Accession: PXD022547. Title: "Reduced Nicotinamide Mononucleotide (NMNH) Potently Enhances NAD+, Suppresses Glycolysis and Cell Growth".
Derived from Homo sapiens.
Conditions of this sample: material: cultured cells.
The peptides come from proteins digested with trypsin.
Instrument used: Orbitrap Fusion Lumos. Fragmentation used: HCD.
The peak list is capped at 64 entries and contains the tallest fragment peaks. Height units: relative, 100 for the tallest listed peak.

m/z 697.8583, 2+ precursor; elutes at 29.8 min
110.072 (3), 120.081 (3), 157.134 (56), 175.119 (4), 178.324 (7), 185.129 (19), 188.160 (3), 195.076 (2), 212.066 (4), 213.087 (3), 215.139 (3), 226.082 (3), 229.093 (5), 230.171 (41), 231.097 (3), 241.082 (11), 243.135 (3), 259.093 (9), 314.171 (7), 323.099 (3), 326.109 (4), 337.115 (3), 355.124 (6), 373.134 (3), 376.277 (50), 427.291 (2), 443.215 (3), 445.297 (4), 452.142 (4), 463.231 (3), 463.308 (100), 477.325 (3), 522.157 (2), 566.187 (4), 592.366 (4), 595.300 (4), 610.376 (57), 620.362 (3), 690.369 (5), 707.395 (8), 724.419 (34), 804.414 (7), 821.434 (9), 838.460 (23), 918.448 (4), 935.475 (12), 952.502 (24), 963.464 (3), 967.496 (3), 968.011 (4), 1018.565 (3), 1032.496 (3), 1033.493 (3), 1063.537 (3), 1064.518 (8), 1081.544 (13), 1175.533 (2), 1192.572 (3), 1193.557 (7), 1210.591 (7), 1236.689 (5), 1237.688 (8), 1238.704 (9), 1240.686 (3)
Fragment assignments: 376.277 (y_1 +K[+229.1629]); 463.308 (y_2 +S); 610.376 (y_3 +F); 724.419 (y_4 +N); 838.460 (y_5 +N); 952.502 (y_6 +N); 1081.544 (y_7 +E); 1210.591 (y_8 +E); 185.129 (b_2 +AI); 314.171 (b_3 +E); 443.215 (b_4 +E); 445.297 (y_2-H2O); 592.366 (y_3-H2O); 707.395 (y_4-NH3); 821.434 (y_5-NH3); 935.475 (y_6-NH3); 1063.537 (y_7-H2O); 1064.518 (y_7-NH3); 1192.572 (y_8-H2O); 1193.557 (y_8-NH3); 157.134 (a_2); 215.139 (int. IE-CO); 229.093 (int. NN); 231.097 (int. EE-CO); 241.082 (int. EE-H2O); 243.135 (int. IE); 259.093 (int. EE); 355.124 (int. EEN-H2O); 373.134 (int. EEN); 120.081 (imm F); 230.171 (intact tag)
Suggested sequence: AIEENNNFSK[+229.1629] (moderate); else ALEENNNFSK[+229.1629] (very low)
Neutral mass: 1393.702 Da